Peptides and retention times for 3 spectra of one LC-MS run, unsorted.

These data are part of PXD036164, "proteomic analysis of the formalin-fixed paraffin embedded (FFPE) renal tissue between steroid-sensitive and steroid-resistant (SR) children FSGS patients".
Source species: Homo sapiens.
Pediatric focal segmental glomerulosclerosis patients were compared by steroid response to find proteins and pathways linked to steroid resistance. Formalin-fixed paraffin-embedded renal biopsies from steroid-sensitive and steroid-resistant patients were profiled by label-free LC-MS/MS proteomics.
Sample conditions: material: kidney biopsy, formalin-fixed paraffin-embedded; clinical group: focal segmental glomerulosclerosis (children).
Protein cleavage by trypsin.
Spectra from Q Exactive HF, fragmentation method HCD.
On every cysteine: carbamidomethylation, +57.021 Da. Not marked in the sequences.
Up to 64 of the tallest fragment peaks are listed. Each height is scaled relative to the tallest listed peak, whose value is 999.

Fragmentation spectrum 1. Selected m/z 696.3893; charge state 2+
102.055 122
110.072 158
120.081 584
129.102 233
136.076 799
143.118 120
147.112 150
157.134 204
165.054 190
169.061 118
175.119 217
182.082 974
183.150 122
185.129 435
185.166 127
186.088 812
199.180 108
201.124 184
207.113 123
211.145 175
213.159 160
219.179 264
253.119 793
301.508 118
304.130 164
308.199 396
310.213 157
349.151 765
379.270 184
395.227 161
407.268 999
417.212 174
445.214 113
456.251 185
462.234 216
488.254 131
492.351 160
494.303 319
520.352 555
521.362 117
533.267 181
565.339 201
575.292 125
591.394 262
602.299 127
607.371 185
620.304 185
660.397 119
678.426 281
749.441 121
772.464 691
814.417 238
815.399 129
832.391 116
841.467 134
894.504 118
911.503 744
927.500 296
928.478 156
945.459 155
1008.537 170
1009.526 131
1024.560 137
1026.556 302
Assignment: ANYLASPPLVIAY
Certainty: 0.99
Fragment matches: {"Y immonium": 136.08, "internal LA-CO": 157.13, "b2-NH3": 169.06, "y1": 182.08, "internal PL-CO": 183.15, "internal LA": 185.13, "internal LV-CO": 185.17, "b2": 186.09, "internal PL": 211.15, "internal LV": 213.16, "y2": 253.12, "internal PPL": 308.20, "internal PLV": 310.21, "b3": 349.15, "internal SPPL": 395.23, "internal PPLV": 407.27, "b4-NH3": 445.21, "b4": 462.23, "internal PPLVI": 520.35, "b5": 533.27, "b6-H2O": 602.30, "b6": 620.30, "y7": 772.46, "b8": 814.42, "y8-H2O": 841.47, "b9": 927.50, "b10-H2O": 1008.54, "b10-NH3": 1009.53, "b10": 1026.56}
Recorded at 67.8 min

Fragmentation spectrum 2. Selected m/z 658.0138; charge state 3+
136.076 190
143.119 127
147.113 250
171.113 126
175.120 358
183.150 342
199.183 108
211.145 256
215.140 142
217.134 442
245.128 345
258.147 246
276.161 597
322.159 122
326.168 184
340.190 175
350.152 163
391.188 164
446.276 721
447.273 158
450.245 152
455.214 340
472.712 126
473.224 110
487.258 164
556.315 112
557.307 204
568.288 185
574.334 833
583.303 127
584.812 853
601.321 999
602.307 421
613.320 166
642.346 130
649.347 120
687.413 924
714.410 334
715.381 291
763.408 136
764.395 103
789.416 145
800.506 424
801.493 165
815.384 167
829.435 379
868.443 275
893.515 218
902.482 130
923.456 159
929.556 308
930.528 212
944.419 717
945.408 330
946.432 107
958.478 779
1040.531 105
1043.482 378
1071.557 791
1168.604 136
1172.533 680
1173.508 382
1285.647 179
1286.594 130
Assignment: AGALHYSDEVEIIQGLTR
Certainty: 0.99
Fragment matches: {"Y immonium": 136.08, "y1": 175.12, "y4": 446.28, "b5": 450.25, "b9^2+": 472.71, "y5-H2O": 556.32, "y5-NH3": 557.31, "y5": 574.33, "b6": 613.32, "y6": 687.41, "y7": 800.51, "b8": 815.38, "y8": 929.56, "b9": 944.42, "b10": 1043.48, "b11": 1172.53}
Recorded at 45.3 min

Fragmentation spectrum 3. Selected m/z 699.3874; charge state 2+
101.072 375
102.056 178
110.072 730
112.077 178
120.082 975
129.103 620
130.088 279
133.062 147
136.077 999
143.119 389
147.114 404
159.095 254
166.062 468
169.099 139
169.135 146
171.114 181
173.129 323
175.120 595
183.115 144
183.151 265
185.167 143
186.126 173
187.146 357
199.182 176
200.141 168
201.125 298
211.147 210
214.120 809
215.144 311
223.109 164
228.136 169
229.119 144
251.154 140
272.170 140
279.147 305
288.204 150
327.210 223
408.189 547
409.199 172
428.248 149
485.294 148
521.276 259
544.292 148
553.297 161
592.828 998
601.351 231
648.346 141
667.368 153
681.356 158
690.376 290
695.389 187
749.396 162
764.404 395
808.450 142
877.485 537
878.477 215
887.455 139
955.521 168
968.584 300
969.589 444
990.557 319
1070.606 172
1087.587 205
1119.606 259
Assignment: [Formyl]-HLEIIYAINQR
Certainty: 0.85
Fragment matches: {"Q immonium": 101.07, "E immonium": 102.06, "H immonium": 110.07, "Y immonium": 136.08, "b1": 166.06, "y1": 175.12, "a2": 251.15, "b2": 279.15, "b3": 408.19, "b4": 521.28, "y5": 601.35, "parent-H2O^2+": 690.38, "y6": 764.40, "y7": 877.49, "y8": 990.56, "y9": 1119.61}
Recorded at 46.1 min